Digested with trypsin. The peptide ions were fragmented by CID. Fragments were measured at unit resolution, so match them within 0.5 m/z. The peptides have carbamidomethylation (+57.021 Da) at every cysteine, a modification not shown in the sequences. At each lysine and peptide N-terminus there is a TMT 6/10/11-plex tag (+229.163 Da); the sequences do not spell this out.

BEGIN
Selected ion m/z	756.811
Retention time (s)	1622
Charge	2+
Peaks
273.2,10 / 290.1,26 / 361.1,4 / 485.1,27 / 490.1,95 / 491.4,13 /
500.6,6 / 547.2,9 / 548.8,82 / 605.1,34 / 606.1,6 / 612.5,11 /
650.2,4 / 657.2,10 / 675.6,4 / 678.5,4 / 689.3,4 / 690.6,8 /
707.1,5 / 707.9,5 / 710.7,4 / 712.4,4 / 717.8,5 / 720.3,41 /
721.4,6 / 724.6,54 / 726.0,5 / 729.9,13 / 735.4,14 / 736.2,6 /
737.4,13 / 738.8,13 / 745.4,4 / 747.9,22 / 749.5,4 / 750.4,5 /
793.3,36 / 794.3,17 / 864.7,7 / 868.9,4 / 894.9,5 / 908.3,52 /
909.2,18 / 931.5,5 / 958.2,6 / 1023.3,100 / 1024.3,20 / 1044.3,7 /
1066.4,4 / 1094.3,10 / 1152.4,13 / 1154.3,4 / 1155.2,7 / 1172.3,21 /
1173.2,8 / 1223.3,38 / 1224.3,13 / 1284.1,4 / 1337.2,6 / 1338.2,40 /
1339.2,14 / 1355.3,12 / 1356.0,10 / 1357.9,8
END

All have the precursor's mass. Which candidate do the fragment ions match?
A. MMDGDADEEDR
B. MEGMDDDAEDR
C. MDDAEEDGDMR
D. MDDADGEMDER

Option B.

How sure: 99%
Peak identities: 1023.3 y9, 490.1 y4 or b2, 908.3 b6, 720.3 y6, 1223.3 b9, 793.3 b5, 605.1 y5, 290.1 y2, 747.9 parent-H2O 2+, 1024.3 y9 isotope, 909.2 b6 isotope, 794.3 b5 isotope, 1224.3 b9 isotope, 1152.4 y10, 1094.3 b8, 547.2 b3, 721.4 y6 isotope, 606.1 y5 isotope, 1066.4 a8, 361.1 b1, 650.2 a4